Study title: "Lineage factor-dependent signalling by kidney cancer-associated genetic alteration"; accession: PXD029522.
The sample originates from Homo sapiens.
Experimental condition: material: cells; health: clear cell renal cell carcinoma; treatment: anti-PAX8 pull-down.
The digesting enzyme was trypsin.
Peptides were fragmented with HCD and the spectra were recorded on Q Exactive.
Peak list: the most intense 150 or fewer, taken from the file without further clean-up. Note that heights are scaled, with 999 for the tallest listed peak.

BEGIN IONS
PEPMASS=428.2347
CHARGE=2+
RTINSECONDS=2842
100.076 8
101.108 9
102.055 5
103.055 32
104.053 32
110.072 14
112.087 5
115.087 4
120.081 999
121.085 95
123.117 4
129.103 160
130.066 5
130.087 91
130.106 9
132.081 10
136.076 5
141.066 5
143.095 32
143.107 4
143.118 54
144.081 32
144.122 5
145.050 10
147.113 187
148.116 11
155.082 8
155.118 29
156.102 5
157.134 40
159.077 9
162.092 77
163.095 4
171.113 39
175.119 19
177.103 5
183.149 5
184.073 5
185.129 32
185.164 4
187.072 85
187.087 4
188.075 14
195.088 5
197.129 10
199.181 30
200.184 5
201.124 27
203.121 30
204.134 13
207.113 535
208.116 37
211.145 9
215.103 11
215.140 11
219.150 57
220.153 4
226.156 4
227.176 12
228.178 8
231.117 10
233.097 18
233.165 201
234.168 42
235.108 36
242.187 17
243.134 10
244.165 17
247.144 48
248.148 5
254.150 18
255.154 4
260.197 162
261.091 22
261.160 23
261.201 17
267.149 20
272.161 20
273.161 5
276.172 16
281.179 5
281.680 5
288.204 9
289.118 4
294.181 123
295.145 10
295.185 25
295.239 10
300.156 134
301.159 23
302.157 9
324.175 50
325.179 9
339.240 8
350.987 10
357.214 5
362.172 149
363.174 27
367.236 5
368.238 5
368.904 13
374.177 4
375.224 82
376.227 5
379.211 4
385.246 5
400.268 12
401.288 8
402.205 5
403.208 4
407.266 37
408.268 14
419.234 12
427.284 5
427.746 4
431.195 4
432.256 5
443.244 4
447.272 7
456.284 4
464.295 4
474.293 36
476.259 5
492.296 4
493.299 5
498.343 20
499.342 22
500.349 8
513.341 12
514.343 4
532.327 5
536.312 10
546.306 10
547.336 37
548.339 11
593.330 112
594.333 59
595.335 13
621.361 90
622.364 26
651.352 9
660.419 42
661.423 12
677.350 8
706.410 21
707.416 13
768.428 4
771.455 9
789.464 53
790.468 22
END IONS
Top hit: SFFVDLK
Chance of being right: 0.98
Explained intensity: 56% | Precursor neutral mass: 854.455 Da | Order not fixed by the main ion series: none
Fragment assignments: 147.113 is y1 | 260.197 is y2 | 375.224 is y3 | 474.293 is y4 | 621.361 is y5 | 768.428 is y6 | 235.108 is b2 | 129.103 is y1-H2O | 130.087 is y1-NH3 | 242.187 is y2-H2O | 357.214 is y3-H2O | 456.284 is y4-H2O | 207.113 is a2 | 419.234 is prec-H2O 2+ | 215.103 is int(VD) | 219.150 is int(FV-CO) | 247.144 is int(FV) | 267.149 is int(FF-CO) | 295.145 is int(FF) | 362.172 is int(FVD) | 101.108 is K immonium | 120.081 is F immonium | 121.085 is F immonium 13C | 130.106 is y1-H2O 13C | 148.116 is y1 13C | 208.116 is a2 13C | 220.153 is int(FV-CO) 13C | 248.148 is int(FV) 13C | 261.201 is y2 13C | 363.174 is int(FVD) 13C | 376.227 is y3 13C | 622.364 is y5 13C